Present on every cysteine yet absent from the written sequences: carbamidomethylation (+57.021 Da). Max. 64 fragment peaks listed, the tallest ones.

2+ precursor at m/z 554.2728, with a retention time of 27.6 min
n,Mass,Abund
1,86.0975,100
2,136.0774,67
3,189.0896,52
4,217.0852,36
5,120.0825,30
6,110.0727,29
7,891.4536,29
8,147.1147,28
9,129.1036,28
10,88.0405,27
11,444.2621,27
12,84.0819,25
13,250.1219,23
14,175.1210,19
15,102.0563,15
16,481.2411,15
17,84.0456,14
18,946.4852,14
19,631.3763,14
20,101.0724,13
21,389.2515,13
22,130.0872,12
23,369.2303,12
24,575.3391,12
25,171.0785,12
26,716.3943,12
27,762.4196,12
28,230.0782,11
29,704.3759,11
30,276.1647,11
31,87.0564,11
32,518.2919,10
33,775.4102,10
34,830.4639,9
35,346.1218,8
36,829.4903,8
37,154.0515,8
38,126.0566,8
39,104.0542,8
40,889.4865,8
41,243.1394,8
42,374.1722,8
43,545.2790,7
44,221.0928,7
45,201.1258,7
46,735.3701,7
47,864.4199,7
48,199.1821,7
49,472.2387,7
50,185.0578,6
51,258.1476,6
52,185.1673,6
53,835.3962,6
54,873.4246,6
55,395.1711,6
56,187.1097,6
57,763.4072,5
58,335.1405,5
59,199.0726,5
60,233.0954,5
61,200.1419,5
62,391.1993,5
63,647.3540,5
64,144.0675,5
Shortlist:
  SEEMLELEK, probability 0.99
Chemical formula: C46H78N10O19S; Calculated mass: 1106.5165 Da; Share of listed intensity explained: 41%; Cleavages seen: 5 of 8; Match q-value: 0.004; Protein: PALM2-AKAP2 fusion protein (PALM2AKAP2, Q9Y2D5); Position in protein: 443-451; Protein's organism: Homo sapiens; Peptide ends: one end was not made by the enzyme
Identified fragments: y1 (147.1147), y4 (518.2919), y5 (631.3763), y6 (762.4196), y7 (891.4536), b2 (217.0852), y1-H2O (129.1036), y1-NH3 (130.0872), y2-H2O (258.1476), b2-H2O (199.0726), a2 (189.0896), imm(E-H2O) (84.0456), imm(K-NH3) (84.0819), imm(L/I) (86.0975), imm(E) (102.0563), imm(M) (104.0542)

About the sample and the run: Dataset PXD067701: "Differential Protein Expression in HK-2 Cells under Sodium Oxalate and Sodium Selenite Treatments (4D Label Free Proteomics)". The sample derives from Homo sapiens. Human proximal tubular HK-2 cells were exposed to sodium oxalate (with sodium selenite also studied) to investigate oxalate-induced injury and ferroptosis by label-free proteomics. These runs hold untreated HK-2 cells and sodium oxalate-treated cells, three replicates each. The sample: strain: HK-2; material: cells. The proteins were cleaved with trypsin. Fragmentation was carried out by HCD, with Q Exactive as the instrument.